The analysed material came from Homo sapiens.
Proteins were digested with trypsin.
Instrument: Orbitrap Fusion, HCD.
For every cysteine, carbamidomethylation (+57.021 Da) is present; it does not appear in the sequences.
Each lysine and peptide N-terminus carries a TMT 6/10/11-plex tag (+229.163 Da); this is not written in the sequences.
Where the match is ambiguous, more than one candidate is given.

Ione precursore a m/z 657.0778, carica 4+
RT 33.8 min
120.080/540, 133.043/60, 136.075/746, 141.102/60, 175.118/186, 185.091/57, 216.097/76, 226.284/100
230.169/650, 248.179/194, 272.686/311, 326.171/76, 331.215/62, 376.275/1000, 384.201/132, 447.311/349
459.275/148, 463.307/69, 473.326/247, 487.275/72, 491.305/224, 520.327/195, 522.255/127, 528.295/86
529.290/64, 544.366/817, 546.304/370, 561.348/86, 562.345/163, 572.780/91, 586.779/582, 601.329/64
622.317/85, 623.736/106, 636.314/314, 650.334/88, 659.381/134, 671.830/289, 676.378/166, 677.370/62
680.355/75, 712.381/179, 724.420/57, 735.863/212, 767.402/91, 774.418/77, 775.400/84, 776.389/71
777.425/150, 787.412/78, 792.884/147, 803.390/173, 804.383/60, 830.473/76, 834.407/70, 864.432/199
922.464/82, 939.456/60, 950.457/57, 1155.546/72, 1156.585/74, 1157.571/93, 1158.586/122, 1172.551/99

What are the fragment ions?
376.275 y1+ +K, 491.305 y2+ +D, 562.345 y3+ +A, 676.378 y4+ +N, 777.425 y5+ +T, 175.118 b2+++ +RH, 767.402 b4+ +ED, 384.201 b4++, 522.255 b6++ +FE, 1172.551 b7+ +E, 586.779 b7++, 636.314 b8++ +V, 671.830 b9++ +A, 735.863 b10++ +Q, 792.884 b11++ +N, 1155.546 b7-NH3+, 834.407 b12-H2O++, 216.097 internal NT, 120.080 Imm-F, 136.075 Imm-Y, 230.169 cleaved tag

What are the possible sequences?
RHEDFEEVAQNTYTNADK (0.99)